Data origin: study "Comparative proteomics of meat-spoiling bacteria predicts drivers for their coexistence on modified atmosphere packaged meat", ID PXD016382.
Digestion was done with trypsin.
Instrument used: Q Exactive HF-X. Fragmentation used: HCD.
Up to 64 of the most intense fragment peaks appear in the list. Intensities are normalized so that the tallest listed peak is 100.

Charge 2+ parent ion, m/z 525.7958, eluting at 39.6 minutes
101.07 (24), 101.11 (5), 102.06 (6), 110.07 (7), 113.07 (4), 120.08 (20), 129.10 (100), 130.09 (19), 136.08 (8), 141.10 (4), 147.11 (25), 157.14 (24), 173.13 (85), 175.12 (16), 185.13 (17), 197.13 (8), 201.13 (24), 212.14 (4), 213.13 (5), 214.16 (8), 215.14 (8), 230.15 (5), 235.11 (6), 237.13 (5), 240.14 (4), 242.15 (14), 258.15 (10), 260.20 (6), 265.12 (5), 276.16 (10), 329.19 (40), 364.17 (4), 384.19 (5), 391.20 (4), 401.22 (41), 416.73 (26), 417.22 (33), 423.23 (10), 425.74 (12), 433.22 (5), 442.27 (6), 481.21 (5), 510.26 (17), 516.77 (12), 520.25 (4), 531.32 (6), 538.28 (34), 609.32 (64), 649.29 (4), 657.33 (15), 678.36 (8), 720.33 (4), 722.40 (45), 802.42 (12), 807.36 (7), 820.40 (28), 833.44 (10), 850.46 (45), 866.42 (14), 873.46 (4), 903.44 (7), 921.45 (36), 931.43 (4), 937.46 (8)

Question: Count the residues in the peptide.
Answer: The peptide is 9 residues long.

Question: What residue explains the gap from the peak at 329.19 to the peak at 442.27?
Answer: The gap comes to 113.08. The residue that fits is leucine or isoleucine (L/I), residue mass 113.08.

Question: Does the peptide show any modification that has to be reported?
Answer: No.

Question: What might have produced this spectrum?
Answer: SIQIAHPER (99%)

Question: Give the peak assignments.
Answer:
| m/z | ion |
|---|---|
| 101.07 | Imm-Q |
| 102.06 | Imm-E |
| 110.07 | Imm-H |
| 157.14 | internal IA-28 |
| 173.13 | a2 |
| 175.12 | y1 |
| 185.13 | internal IA |
| 201.13 | b2 |
| 214.16 | internal IQ-28 |
| 242.15 | internal IQ |
| 329.19 | b3 |
| 364.17 | internal HPE |
| 384.19 | y3-17 |
| 401.22 | y3 |
| 416.73 | y7-18^2 |
| 417.22 | y7-17^2 |
| 425.74 | y7^2 |
| 442.27 | b4 |
| 538.28 | y4 |
| 609.32 | y5 |
| 722.40 | y6 |
| 833.44 | y7-17 |
| 850.46 | y7 |

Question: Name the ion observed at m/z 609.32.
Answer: The peak at m/z 609.32 is assigned to y5, which represents the last 5 residues (AHPER), charge 1+.

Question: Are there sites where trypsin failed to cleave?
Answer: No.